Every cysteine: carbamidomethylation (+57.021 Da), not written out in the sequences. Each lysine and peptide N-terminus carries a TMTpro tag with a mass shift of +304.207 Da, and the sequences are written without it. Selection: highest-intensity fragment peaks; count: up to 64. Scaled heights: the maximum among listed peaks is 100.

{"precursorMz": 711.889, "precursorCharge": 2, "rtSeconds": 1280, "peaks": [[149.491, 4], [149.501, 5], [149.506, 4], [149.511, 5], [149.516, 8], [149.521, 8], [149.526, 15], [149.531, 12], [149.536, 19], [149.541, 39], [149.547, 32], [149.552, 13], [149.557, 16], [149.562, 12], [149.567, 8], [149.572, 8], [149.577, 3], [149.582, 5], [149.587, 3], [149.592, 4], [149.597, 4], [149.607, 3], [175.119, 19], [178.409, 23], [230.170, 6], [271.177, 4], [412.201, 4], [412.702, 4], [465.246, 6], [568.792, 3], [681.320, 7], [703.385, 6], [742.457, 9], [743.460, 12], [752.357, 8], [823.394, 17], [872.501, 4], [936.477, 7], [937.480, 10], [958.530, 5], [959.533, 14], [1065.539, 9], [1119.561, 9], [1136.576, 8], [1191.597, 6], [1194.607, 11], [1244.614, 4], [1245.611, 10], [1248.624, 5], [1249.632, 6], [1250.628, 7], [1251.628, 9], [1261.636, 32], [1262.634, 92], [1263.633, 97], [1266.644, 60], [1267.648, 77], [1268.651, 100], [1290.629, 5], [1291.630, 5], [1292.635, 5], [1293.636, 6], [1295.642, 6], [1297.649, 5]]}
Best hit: CSEAALQAIR
Estimated probability: 80%
Measured neutral mass: 1421.763 Da
Fragment assignments: {"175.119": "y1", "271.177": "y2-NH3", "465.246": "b1", "681.320": "b3", "742.457": "y7", "752.357": "b4", "823.394": "b5", "936.477": "b6", "958.530": "y9"}

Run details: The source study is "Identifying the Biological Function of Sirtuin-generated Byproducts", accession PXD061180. The sample is from Homo sapiens. Conditions of this sample: strain: HCT116; material: cell lysate; extract: soluble fraction after 48-58 °C heat gradient; multiplexed treatments: water control, O-acetyl-ADP-ribose, ADP-ribose, nicotinamide, NAD, AMP (1 mM each). Proteins were proteolysed with trypsin. Tandem mass spectra were obtained on Orbitrap Fusion Lumos by means of HCD fragmentation.